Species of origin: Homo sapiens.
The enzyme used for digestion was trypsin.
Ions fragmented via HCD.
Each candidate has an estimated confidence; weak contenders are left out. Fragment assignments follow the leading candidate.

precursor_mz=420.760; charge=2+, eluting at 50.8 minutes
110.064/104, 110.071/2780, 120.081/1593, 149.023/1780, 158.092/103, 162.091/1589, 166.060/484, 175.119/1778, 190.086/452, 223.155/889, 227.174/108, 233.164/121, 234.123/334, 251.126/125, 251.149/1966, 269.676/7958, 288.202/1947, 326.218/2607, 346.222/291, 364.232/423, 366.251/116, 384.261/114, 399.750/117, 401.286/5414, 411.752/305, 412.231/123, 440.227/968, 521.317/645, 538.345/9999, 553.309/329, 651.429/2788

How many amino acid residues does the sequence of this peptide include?
6 residues in total.

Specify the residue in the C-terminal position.
It is arginine (R).

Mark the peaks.
y1	175.119
y2	288.202
y3	401.286
y4	538.345
y4^2	269.676
y5	651.429
y5^2	326.218
b1	190.086
b3	440.227
b4	553.309
y1-17	158.092
y3-17	384.261
y4-17	521.317
a1	162.091
a3	412.231
p-18^2	411.752
internal IH-28	223.155
internal LL	227.174
internal IH	251.149
internal IHL	364.232
Imm-H	110.071
Imm-F	120.081

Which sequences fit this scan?
[+42.0106]-FIHLLR
Certainty: 90%

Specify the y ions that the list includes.
y1, y2, y3, y4 and y5.

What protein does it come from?
Vacuolar protein sorting-associated protein 35 (VPS35, Q96QK1), residues 494 to 499; number of other genes with the same peptide: 2.